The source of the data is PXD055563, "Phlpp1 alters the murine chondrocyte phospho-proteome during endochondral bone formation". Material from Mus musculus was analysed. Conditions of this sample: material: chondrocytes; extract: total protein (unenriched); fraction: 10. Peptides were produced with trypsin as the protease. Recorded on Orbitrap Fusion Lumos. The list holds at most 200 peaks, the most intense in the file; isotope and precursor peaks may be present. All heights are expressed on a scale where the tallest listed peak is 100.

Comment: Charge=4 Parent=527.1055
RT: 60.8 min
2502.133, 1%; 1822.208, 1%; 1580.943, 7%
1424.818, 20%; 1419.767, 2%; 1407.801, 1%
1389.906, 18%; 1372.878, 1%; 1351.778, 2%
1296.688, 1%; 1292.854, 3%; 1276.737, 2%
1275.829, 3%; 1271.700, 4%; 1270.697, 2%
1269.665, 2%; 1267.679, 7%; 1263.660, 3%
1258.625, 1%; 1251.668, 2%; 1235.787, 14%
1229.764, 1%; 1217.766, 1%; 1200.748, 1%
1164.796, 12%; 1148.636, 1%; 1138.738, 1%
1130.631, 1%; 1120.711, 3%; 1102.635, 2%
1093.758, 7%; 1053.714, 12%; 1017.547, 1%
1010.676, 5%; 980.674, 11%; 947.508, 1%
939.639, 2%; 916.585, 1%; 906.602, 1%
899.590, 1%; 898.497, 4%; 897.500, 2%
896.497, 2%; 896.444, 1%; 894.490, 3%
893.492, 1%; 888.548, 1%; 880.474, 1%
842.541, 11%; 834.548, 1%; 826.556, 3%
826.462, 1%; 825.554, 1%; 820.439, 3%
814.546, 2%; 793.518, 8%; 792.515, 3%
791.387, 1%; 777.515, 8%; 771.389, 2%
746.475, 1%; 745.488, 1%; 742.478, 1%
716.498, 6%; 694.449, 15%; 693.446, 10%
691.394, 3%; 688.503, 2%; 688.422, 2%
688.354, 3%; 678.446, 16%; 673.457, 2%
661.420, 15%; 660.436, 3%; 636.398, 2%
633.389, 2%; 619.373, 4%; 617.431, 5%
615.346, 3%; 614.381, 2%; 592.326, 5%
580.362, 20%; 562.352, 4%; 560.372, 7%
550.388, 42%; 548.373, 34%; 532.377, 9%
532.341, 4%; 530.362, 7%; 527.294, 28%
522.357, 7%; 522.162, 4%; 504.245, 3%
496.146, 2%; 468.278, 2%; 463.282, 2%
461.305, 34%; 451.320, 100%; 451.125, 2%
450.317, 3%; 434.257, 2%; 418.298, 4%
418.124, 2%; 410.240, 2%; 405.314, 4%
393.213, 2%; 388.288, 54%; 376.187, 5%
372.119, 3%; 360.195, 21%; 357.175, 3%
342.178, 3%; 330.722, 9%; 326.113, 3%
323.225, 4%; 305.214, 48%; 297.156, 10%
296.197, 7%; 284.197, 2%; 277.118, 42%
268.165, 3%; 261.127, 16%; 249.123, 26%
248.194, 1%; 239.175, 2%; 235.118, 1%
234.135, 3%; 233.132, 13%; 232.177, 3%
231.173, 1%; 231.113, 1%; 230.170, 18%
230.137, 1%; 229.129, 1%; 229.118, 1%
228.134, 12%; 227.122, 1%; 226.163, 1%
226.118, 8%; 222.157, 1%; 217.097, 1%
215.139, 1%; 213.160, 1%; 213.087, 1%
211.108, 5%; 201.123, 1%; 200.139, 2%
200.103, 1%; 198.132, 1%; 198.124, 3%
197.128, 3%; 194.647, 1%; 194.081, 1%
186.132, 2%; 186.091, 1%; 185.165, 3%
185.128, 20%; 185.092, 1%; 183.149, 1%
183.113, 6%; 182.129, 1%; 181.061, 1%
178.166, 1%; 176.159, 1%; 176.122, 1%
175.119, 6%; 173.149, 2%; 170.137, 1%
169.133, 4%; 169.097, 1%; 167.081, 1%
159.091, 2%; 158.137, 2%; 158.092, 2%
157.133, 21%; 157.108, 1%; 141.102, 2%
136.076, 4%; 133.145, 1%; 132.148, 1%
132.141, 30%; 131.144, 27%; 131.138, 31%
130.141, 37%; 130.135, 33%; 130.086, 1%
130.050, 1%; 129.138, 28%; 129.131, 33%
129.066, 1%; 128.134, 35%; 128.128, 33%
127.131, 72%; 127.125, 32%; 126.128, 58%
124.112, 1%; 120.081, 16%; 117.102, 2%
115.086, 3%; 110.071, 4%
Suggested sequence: ALVK(+304.21)PQAIK(+304.21)PK(+304.21)
Est. probability: 0.99
Elemental formula: C80[13C]21H176N18[15N]6O22; Calculated mass: 2104.3918 Da; Measured neutral mass: 2104.393 Da; Residues the ladder does not order: A1-L2
Assignments: {"451.320": "y_1", "226.163": "y_1^2", "548.373": "y_2", "980.674": "y_3", "1093.758": "y_4", "1164.796": "y_5", "1292.854": "y_6", "1389.906": "y_7", "1822.208": "y_8", "185.128": "b_2", "284.197": "b_3", "716.498": "b_4", "530.362": "y_2-H2O", "1275.829": "y_6-NH3", "1372.878": "y_7-NH3", "157.133": "a_2", "688.503": "a_4", "297.156": "int(PQA)", "410.240": "int(PQAI)", "617.431": "int(AIK(+304.21))", "745.488": "int(QAIK(+304.21))", "842.541": "int(PQAIK(+304.21))", "305.214": "intact tag", "126.128": "reporter", "127.125": "reporter", "127.131": "reporter", "128.128": "reporter", "128.134": "reporter", "129.131": "reporter", "129.138": "reporter", "130.135": "reporter", "130.141": "reporter", "131.138": "reporter", "131.144": "reporter", "132.141": "reporter", "132.148": "reporter", "133.145": "reporter", "158.137": "a_2 M+1", "186.132": "b_2 M+1"}